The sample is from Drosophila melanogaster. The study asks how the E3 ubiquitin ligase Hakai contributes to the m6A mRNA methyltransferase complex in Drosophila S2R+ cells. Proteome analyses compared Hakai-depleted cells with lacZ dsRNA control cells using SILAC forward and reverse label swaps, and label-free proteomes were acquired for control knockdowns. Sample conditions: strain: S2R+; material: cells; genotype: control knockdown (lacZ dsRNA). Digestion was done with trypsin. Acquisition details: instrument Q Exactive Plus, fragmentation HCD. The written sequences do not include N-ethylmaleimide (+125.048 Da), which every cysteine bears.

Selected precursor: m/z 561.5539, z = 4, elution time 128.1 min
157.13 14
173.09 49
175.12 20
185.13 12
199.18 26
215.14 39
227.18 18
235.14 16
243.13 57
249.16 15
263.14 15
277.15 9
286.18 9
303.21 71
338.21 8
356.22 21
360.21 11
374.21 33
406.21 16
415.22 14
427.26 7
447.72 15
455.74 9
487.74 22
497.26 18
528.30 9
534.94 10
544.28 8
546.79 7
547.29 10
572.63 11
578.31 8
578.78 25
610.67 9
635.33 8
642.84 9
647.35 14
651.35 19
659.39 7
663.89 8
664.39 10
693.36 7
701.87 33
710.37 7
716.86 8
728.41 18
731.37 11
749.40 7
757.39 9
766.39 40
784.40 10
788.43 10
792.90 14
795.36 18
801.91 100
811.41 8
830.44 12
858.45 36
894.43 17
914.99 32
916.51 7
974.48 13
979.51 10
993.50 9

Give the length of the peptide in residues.
Number of residues: 19.

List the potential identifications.
TALELLAETQEQKEQLDKR
How sure: almost certain

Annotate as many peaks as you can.
* 175.12 = y(1)
* 303.21 = y(2)
* 659.39 = y(5)
* 788.43 = y(6)
* 916.51 = y(7)
* 651.35 = y(10)^2
* 701.87 = y(11)^2
* 766.39 = y(12)^2
* 801.91 = y(13)^2
* 534.94 = y(13)^3
* 858.45 = y(14)^2
* 572.63 = y(14)^3
* 914.99 = y(15)^2
* 979.51 = y(16)^2
* 173.09 = b(2)
* 286.18 = b(3)
* 415.22 = b(4)
* 528.30 = b(5)
* 792.90 = b(14)^2
* 578.31 = y(9)-H2O^2
* 642.84 = y(10)-NH3^2
* 757.39 = y(12)-H2O^2
* 784.40 = b(14)-NH3^2
* 157.13 = internal AL-CO
* 185.13 = internal AL
* 199.18 = internal LL-CO
* 215.14 = internal LE-CO
* 227.18 = internal LL
* 243.13 = internal LE
* 338.21 = internal LEL-H2O
* 356.22 = internal LEL
* 427.26 = internal ALEL
Likely interfering peptide: KLHGDLM[Oxidation]YLYVVTM[Oxidation]EDKR (4+), giving y(4) 547.29, y(6) 795.36, b(7) 811.41, y(7) 894.43, b(8) 974.48, y(8) 993.50